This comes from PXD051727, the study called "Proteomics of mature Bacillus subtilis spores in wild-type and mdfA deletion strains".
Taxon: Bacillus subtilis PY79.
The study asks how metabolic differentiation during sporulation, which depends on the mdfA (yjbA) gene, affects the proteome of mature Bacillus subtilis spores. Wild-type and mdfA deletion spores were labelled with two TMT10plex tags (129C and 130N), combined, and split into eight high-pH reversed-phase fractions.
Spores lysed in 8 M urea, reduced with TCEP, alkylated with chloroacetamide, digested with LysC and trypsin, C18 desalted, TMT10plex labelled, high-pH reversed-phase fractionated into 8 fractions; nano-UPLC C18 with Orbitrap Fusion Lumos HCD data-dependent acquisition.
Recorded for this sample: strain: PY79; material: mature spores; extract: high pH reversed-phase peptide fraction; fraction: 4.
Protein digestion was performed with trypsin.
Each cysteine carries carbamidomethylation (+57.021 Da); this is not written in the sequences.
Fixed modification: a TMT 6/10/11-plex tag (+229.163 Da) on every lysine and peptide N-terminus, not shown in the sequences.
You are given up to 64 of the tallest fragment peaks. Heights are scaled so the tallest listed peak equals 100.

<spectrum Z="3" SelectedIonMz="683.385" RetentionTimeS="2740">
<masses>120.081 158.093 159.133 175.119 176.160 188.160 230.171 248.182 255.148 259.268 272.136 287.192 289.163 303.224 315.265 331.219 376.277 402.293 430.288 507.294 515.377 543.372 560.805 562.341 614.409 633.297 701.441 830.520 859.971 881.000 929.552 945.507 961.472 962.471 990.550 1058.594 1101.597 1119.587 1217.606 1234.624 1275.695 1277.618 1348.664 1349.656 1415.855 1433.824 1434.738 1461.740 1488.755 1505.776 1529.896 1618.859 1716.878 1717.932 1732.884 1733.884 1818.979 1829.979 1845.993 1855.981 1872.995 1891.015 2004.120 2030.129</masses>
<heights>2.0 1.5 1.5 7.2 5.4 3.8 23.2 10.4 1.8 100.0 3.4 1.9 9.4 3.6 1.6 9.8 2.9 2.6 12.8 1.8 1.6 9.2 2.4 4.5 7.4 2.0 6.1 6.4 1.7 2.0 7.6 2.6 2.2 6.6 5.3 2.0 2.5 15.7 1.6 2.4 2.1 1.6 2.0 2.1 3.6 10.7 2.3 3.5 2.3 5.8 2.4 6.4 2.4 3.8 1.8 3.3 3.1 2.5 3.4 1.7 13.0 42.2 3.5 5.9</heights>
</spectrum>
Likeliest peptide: TVIASLDEKNTENR, 99%
Mods: only the fixed ones
Theoretical neutral mass: 2047.1315 Da
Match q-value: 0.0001
Protein: Uncharacterized sugar epimerase YhfK (yhfK, O07609)
Observed mass: 2047.133 Da
Order taken from the database: T11-E12
Peak labels:
mz,ion
175.119,y1
289.163,y2
633.297,y5
990.550,y6
1234.624,y8
1434.738,y10
1505.776,y11
1618.859,y12
1717.932,y13
331.219,b1
430.288,b2
543.372,b3
614.409,b4
701.441,b5
929.552,b7
1058.594,b8
1415.855,b9
1529.896,b10
158.093,y1-NH3
272.136,y2-NH3
1101.597,y7-H2O
1217.606,y8-NH3
1488.755,y11-NH3
303.224,a1
402.293,a2
515.377,a3
230.171,whole tag